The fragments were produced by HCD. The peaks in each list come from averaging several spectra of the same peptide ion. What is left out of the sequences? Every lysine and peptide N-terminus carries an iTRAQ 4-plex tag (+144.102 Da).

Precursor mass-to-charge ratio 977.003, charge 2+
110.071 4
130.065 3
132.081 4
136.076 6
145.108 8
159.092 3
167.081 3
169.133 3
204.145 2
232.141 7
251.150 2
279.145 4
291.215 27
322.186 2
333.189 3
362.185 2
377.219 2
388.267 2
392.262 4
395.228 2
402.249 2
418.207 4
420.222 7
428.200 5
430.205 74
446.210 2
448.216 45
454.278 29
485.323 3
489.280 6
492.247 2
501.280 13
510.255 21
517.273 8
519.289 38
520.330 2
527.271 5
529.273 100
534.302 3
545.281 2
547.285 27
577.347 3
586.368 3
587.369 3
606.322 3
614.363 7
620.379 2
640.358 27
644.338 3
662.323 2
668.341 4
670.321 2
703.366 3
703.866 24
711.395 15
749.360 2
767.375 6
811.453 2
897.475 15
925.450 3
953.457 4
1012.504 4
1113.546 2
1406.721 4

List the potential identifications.
SESVPPVTDWAWYK, very high, 99%

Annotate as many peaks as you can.
291.215 is y1, 454.278 is y2, 640.358 is y3, 711.395 is y4, 897.475 is y5, 1012.504 is y6, 1113.546 is y7, 1406.721 is y10, 703.866 is y10^2+, 232.141 is b1, 448.216 is b3, 547.285 is b4, 644.338 is b5, 430.205 is b3-H2O, 529.273 is b4-H2O, 204.145 is a1, 333.189 is a2, 420.222 is a3, 519.289 is a4, 395.228 is internal-PPVT, 510.255 is internal-PPVTD, 670.321 is internal-PVTDWA, 136.076 is Y immonium, 159.092 is W immonium, 145.108 is whole tag

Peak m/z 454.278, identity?
At m/z 454.278 the ion is y2, which denotes the last 2 residues (YK), charge 1+.